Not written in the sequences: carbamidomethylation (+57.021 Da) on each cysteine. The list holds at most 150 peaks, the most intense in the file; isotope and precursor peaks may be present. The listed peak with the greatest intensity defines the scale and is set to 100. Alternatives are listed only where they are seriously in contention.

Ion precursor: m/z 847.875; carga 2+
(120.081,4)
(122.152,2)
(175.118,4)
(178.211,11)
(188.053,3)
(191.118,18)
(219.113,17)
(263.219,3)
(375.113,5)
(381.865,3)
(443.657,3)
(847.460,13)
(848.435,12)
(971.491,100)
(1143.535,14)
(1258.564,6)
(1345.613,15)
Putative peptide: AFMSDGDPNSQEQLR - fairly confident
Modifications: none
Elemental formula: C69H107N21O27S
Calculated monoisotopic mass: 1693.7366 Da
Residues whose order the peaks leave open: A1-F2, G6-D7, P8-L14
Annotation:
- y1, 175.12
- y8, 971.49
- y10, 1143.54
- y11, 1258.56
- y12, 1345.61
- b2, 219.11
- a2, 191.12
- SDGD internal, 375.11
- imm. F, 120.08

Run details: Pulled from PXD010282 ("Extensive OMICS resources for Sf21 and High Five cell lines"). The study's record names Spodoptera frugiperda and Trichoplusia ni. Experimental condition: strain: High Five; material: cells; extract: tryptic peptides, high pH reversed-phase prefractionated; method: MaxQuant Andromeda peak list, HCD FTMS. Protease for the digest: trypsin. Note that fragments of known charge are reported as if singly charged.